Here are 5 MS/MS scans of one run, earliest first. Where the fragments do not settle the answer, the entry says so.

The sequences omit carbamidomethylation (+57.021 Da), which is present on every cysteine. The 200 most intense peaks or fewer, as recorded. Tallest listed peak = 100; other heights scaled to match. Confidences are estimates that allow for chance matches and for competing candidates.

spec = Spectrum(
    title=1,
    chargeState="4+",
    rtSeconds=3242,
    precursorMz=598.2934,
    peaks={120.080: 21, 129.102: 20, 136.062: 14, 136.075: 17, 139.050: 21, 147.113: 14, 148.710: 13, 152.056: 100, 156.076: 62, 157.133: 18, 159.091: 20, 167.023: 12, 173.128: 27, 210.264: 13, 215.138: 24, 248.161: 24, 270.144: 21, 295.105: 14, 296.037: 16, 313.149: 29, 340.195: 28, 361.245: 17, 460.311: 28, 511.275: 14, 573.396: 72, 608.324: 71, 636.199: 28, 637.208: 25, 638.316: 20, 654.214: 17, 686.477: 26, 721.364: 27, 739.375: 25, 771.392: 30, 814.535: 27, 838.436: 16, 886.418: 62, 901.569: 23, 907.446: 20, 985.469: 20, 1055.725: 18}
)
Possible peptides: {"PRPTDATVS[Phospho]LSSLVDYPHQAR": "40%", "PRPTDATVSLS[Phospho]SLVDYPHQAR": "25%", "PRPTDATVSLSS[Phospho]LVDYPHQAR": "20%"}
Organism: Mus musculus
Fragment annotation for the first candidate: 511.275 is y4; 608.324 is y5 +P; 771.392 is y6 +Y; 886.418 is y7 +D; 985.469 is y8 +V; 638.316 is b6; 739.375 is b7 +T; 838.436 is b8 +V; 721.364 is b7-H2O; 907.446 is b9-H3PO4; 136.075 is imm. Y

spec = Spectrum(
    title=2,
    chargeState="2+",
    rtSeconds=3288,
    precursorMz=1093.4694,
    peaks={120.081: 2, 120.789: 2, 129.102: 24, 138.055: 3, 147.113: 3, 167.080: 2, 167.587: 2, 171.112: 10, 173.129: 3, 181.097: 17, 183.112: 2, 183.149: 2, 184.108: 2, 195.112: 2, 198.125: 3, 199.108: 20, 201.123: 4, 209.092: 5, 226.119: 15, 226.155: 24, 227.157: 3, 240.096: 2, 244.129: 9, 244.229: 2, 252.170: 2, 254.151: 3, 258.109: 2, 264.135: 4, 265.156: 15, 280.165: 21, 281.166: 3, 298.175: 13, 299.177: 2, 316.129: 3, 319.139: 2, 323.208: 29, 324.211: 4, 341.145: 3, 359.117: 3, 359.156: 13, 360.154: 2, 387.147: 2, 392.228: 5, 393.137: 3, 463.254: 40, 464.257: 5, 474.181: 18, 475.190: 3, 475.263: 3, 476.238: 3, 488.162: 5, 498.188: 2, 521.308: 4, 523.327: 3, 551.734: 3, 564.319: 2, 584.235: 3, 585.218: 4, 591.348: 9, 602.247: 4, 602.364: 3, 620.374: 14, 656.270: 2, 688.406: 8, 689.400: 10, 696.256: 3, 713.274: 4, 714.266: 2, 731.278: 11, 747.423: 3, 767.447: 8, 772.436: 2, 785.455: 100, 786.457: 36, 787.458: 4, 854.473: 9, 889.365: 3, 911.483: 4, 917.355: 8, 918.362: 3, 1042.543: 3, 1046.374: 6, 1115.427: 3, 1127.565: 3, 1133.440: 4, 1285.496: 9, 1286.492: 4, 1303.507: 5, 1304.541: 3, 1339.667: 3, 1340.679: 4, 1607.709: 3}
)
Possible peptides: {"DKDDQEWESTS[Phospho]PPKPTVF": "98%"}
Elemental formula: C93H137N22O37P
Organism: Mus musculus
Cleavage: one end was not made by the enzyme
Order not fixed by the main ion series: D1-K2, E8-S9, T10-S11, P15-T16, V17-F18
Fragment annotation: 265.156 is y2 +VF; 463.254 is y4 +PT; 591.348 is y5 +K; 688.406 is y6 +P; 785.455 is y7 +P; 244.129 is b2 +DK; 359.156 is b3 +D; 474.181 is b4 +D; 602.247 is b5 +Q; 731.278 is b6 +E; 917.355 is b7 +W; 1133.440 is b9 +ES; 767.447 is y7-H2O; 854.473 is y8-H3PO4; 1042.543 is y10-H3PO4; 226.119 is b2-H2O; 341.145 is b3-H2O; 584.235 is b5-H2O; 585.218 is b5-NH3; 713.274 is b6-H2O; 714.266 is b6-NH3; 1115.427 is b9-H2O; 1303.507 is b11-H3PO4; 889.365 is a7; 171.112 is internal PT-CO; 173.129 is internal TV-CO; 181.097 is internal PT-H2O; 183.112 is internal TV-H2O; 195.112 is internal PP; 199.108 is internal PT; 201.123 is internal TV; 226.155 is internal PK; 240.096 is internal QE-H2O; 258.109 is internal QE; 280.165 is internal PTV-H2O; 298.175 is internal PTV; 316.129 is internal EW; 323.208 is internal PPK; 359.117 is internal DDQ; 488.162 is internal DDQE; 521.308 is internal PPKPT; 523.327 is internal PKPTV; 620.374 is internal PPKPTV; 120.081 is imm. F; 227.157 is internal PK iso1; 281.166 is internal PTV-H2O iso1; 299.177 is internal PTV iso1; 324.211 is internal PPK iso1; 464.257 is y4 iso1; 786.457 is y7 iso1; 787.458 is y7 iso2; 918.362 is b7 iso1

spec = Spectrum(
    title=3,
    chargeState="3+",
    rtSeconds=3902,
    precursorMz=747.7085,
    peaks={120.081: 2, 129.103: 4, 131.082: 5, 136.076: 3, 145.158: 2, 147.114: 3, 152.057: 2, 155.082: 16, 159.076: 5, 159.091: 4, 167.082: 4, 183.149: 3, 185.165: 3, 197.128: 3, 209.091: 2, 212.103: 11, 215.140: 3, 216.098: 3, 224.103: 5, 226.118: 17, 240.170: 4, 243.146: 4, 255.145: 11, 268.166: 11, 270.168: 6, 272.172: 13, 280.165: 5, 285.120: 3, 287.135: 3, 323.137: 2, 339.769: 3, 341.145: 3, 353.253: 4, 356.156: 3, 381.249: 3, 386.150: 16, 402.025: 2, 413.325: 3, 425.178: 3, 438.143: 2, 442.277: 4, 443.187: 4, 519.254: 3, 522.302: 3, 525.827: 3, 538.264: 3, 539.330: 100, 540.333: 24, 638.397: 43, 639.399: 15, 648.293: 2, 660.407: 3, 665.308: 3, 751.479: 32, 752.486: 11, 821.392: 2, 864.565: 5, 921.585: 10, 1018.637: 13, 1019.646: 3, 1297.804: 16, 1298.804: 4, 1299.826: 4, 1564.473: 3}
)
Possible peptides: {"ASAGSSPQCPLS[Phospho]PGLIVPGIPR": "95%"}
Elemental formula: C94H158N27O32PS
Organism: Mus musculus
Cleavage: one end was not made by the enzyme
Order not fixed by the main ion series: A1-S2, A3-G4, S5-S12, G19-I20, P21-R22
Fragment annotation: 272.172 is y2 +PR; 442.277 is y4 +GI; 539.330 is y5 +P; 270.168 is y5²⁺; 638.397 is y6 +V; 751.479 is y7 +I; 864.565 is y8 +L; 921.585 is y9 +G; 1018.637 is y10 +P; 159.076 is b2 +AS; 287.135 is b4 +AG; 255.145 is y2-NH3; 522.302 is y5-NH3; 1297.804 is y13-H3PO4; 212.103 is b3-H2O; 356.156 is b5-H2O; 443.187 is b6-H2O; 131.082 is a2; 155.082 is internal PG; 197.128 is internal VP; 216.098 is internal SAG; 226.118 is internal PQ; 268.166 is internal PGL; 381.249 is internal PGLI; 386.150 is internal PQC; 540.333 is y5 iso1; 639.399 is y6 iso1; 752.486 is y7 iso1; 1019.646 is y10 iso1; 1298.804 is y13-H3PO4 iso1

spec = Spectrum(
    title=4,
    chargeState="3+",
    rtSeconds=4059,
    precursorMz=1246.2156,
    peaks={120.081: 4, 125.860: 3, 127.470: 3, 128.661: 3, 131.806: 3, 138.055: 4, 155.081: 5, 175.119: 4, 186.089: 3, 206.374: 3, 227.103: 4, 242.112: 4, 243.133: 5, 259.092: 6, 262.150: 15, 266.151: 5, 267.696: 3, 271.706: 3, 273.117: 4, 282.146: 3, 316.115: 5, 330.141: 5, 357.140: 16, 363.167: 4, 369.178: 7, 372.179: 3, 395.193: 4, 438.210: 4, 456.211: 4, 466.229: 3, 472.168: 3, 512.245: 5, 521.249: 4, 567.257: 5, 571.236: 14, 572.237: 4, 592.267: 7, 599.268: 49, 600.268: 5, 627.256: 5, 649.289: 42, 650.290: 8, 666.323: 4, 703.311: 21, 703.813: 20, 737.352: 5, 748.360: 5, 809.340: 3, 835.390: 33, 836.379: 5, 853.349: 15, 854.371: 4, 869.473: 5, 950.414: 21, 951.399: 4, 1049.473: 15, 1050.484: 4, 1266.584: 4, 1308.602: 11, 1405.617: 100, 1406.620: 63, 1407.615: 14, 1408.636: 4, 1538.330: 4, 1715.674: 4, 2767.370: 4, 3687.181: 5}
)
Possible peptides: {"LEEEGS[Phospho]PEPGPWEVASLGSQGIPGSDVDSVGGGSESR picked at isotope +2": "75%", "LEEEGSPEPGPWEVASLGS[Phospho]QGIPGSDVDSVGGGSESR picked at isotope +2": "5%", "LEEEGSPEPGPWEVAS[Phospho]LGSQGIPGSDVDSVGGGSESR picked at isotope +2": "5%"}
Organism: Mus musculus
Fragment annotation for the first candidate: 175.119 is y1 +R; 262.150 is y2 +S; 592.267 is y6; 649.289 is y7 +G; 748.360 is y8 +V; 835.390 is y9 +S; 950.414 is y10 +D; 1405.617 is y15; 703.311 is y15²⁺; 243.133 is b2 +LE; 372.179 is b3 +E; 627.256 is b6-H3PO4; 853.349 is b8-H3PO4; 155.081 is internal PG; 186.089 is internal QG; 227.103 is internal PE; 242.112 is internal PGS; 259.092 is internal EE; 273.117 is internal GSQ; 316.115 is internal EEG; 330.141 is internal GSQG; 357.140 is internal PGSD; 438.210 is internal PGPW; 456.211 is internal PGSDV; 567.257 is internal PGPWE; 571.236 is internal PGSDVD; 666.323 is internal PGPWEV; 572.237 is internal PGSDVD iso1; 650.290 is y7 iso1; 703.813 is y15²⁺ iso1; 1406.620 is y15 iso1; 1407.615 is y15 iso2

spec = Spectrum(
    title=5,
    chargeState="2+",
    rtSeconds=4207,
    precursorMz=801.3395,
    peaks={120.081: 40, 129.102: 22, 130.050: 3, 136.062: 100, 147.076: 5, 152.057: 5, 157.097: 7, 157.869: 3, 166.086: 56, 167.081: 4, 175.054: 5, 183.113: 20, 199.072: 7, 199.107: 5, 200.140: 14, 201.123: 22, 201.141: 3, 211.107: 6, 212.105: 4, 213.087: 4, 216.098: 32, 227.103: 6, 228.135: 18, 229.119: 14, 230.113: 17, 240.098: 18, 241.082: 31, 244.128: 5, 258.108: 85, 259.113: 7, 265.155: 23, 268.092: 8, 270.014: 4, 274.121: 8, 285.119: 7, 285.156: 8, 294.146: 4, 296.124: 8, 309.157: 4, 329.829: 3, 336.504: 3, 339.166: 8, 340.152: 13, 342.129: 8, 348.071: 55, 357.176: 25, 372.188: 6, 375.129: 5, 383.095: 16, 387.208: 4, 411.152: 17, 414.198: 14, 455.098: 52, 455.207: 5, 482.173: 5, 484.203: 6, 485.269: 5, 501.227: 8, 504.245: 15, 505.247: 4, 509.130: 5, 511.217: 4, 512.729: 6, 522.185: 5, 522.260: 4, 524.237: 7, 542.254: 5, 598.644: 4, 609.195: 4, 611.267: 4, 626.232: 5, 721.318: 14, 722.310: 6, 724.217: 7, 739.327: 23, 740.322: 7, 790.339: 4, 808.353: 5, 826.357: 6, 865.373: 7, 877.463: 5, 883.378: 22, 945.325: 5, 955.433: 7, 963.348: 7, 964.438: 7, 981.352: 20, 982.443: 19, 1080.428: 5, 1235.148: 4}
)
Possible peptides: {"SQS[Phospho]PEDLSGVQEVF": "99%"}
Elemental formula: C65H101N16O29P
Organism: Mus musculus
Cleavage: one end was not made by the enzyme
Order not fixed by the main ion series: S1-Q2, P4-E5, L7-G9, Q11-E12
Fragment annotation: 166.086 is y1 +F; 265.155 is y2 +V; 522.260 is y4 +QE; 216.098 is b2 +SQ; 383.095 is b3 +S[Phospho]; 609.195 is b5 +PE; 724.217 is b6 +D; 981.352 is b9 +LSG; 1080.428 is b10 +V; 504.245 is y4-H2O; 199.072 is b2-NH3; 285.119 is b3-H3PO4; 511.217 is b5-H3PO4; 739.327 is b7-H3PO4; 826.357 is b8-H3PO4; 883.378 is b9-H3PO4; 963.348 is b9-H2O; 982.443 is b10-H3PO4; 244.128 is internal SGV; 285.156 is internal GVQ; 339.166 is internal VQE-H2O; 342.129 is internal PED; 357.176 is internal VQE; 372.188 is internal SGVQ; 414.198 is internal GVQE; 509.130 is internal S[Phospho]PED; 120.081 is imm. F; 505.247 is y4-H2O iso1

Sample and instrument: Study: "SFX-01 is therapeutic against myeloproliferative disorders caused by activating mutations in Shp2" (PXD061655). This one is from Mus musculus. Experimental condition: material: CD11b+ myeloid bone marrow cells; genotype: Ptpn11 D61G heterozygous; time: 2 h; medium: serum-free medium; extract: TiO2-enriched phosphopeptides. The proteins underwent trypsin digestion. Spectra were acquired on Q Exactive.